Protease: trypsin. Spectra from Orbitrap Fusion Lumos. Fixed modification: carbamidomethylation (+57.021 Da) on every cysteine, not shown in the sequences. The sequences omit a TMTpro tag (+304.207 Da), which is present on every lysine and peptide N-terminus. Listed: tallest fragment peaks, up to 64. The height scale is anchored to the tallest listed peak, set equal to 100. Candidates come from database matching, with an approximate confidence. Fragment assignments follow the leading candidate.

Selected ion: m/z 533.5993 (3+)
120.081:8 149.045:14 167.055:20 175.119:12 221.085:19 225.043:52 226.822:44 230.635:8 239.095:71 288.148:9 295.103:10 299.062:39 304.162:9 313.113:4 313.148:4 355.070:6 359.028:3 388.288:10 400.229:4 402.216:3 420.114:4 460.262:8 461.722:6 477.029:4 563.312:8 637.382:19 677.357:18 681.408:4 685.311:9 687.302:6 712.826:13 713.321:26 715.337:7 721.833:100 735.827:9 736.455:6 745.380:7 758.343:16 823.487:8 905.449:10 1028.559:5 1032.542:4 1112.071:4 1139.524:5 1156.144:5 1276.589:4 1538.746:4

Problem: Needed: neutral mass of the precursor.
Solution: The m/z less the proton mass (1.00728), all multiplied by 3, is 1597.776 Da.

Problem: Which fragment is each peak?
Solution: 175.119 (y1) | 304.162 (y2) | 460.262 (y3) | 230.635 (y3^2+) | 288.148 (y4^2+) | 461.722 (y7^2+) | 563.312 (b4) | 677.357 (b5) | 1139.524 (b9) | 687.302 (y5-NH3) | 758.343 (y6-NH3) | 120.081 (Imm-F)

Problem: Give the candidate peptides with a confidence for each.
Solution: GGSGNFAEDRER
Estimated probability: 99%

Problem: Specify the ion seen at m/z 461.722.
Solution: Peak at m/z 461.722, assigned y7^2+: the last 7 residues (FAEDRER), charge 2+.